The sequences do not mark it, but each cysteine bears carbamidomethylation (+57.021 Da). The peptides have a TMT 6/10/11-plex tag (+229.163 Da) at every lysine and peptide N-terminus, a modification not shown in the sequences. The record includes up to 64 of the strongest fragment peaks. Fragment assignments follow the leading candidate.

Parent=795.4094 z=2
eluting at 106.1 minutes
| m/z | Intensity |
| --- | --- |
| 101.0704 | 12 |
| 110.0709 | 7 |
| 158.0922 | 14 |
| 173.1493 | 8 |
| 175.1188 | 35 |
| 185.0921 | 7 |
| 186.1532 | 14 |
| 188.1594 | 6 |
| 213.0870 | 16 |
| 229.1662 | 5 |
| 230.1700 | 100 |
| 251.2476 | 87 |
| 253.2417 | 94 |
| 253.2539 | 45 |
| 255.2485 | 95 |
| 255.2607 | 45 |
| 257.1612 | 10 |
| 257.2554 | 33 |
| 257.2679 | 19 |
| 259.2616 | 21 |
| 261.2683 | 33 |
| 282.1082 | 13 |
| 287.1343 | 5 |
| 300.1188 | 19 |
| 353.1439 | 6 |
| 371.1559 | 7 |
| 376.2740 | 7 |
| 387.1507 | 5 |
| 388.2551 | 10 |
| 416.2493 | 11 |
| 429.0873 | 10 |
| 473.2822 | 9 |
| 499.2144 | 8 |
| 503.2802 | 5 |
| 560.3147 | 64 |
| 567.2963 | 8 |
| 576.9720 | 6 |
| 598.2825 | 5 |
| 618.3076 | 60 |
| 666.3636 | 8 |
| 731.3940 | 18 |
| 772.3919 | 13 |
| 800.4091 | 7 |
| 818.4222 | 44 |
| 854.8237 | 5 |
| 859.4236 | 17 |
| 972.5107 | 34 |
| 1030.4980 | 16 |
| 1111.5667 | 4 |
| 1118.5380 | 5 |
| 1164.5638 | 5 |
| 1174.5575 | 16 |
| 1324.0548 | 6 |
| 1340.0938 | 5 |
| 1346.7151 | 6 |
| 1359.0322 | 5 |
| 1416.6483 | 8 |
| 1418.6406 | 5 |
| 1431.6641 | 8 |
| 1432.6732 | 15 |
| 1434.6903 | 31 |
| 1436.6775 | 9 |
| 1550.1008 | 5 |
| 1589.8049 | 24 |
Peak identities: 175.1188 is y1 +R | 473.2822 is y4 +AQV | 560.3147 is y5 +S | 772.3919 is y7 +PD | 859.4236 is y8 +S | 972.5107 is y9 +L | 1174.5575 is y11 +SD | 416.2493 is b1 +W | 503.2802 is b2 +S | 618.3076 is b3 +D | 731.3940 is b4 +L | 818.4222 is b5 +S | 1030.4980 is b7 +PD | 158.0922 is y1-NH3 | 257.1612 is y2-NH3 | 800.4091 is b5-H2O | 388.2551 is a1 | 1589.8049 is prec | 282.1082 is internal-SPD-H2O | 287.1343 is internal-SAQ | 300.1188 is internal-SPD | 371.1559 is internal-PDSA | 387.1507 is internal-SPDS | 499.2144 is internal-PDSAQ | 598.2825 is internal-PDSAQV | 101.0704 is immonium Q | 230.1700 is tag ion
Candidate: WSDLSPDSAQVR (prob. 0.99)
Formula: C66[13C]4H109N18[15N]O23
Calculated monoisotopic mass: 1588.8048 Da
Matched intensity: 45%
Cleavages seen: 8 of 11
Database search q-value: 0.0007
Organism: Cyprinodon variegatus
Observed mass: 1588.804 Da
Cleavage: one end was not made by the enzyme
Order not shown by the fragments: P6-D7, A9-V11

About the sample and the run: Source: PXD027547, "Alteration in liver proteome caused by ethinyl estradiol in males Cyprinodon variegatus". Derived from Cyprinodon variegatus. Recorded for this sample: run type: fraction series; material: liver; sex: male; TMT mix: 5 ethinyl estradiol 100 ng/L pools and 5 solvent control (DMSO) pools; time: 7 days exposure. The enzyme used for digestion was trypsin. The peptides were measured on LTQ Orbitrap Elite.